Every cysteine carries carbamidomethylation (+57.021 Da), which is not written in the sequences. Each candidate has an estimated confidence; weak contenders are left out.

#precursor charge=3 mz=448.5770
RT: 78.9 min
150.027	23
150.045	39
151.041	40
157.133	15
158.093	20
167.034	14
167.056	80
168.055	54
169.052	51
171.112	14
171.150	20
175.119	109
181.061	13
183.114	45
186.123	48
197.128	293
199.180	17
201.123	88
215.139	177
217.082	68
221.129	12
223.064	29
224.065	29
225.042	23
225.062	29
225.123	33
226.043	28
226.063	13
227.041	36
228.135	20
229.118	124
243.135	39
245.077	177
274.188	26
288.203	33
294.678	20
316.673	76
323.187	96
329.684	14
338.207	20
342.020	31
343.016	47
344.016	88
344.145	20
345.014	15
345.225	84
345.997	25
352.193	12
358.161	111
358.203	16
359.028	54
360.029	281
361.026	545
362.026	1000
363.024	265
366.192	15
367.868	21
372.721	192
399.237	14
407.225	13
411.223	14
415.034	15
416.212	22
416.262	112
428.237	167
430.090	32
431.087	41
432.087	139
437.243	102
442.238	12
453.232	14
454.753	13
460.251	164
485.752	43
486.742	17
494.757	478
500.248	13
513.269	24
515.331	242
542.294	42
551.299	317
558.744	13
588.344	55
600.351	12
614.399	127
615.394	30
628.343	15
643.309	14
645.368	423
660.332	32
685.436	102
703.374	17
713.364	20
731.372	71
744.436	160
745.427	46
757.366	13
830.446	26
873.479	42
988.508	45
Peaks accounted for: 175.119 y1 +R, 274.188 y2 +V, 345.225 y3 +A, 460.251 y4 +D, 588.344 y5 +K, 294.678 y5++, 645.368 y6 +G, 323.187 y6++, 744.436 y7 +V, 372.721 y7++, 873.479 y8 +E, 437.243 y8++, 988.508 y9 +D, 494.757 y9++, 551.299 y10++ +L, 367.868 y10+++, 243.135 b2 +EL, 500.248 b9++, 158.093 y1-NH3, 442.238 y4-H2O, 628.343 y6-NH3, 428.237 y8-H2O++, 485.752 y9-H2O++, 542.294 y10-H2O++, 225.123 b2-H2O, 338.207 b3-H2O, 453.232 b4-H2O, 215.139 a2, 344.145 DEV internal, 358.161 LDE internal
Putative IDs:
1. ELLDEVGKDAVR (prob. 99%)
Modified residues: none | Molecular formula: C57H98N16O21 | Monoisotopic mass: 1342.7092 Da | Bond coverage: 10 of 11 | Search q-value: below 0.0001 | Protein match: Arginine--tRNA ligase (argS, O67068) | Position in protein: 419-430 | Neutral mass: 1342.709 Da

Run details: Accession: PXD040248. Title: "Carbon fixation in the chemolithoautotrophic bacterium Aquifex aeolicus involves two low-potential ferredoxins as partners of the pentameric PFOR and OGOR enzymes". Sample from Aquifex aeolicus. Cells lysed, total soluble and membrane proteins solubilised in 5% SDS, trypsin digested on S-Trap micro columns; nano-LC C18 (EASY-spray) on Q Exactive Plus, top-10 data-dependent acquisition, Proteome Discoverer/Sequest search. Recorded for this sample: strain: VF5; material: cells; medium: SME mineral medium with H2/CO2 and thiosulfate; time: late exponential phase; extract: soluble fraction. Proteins were cut into peptides with trypsin. The method of fragmentation was HCD.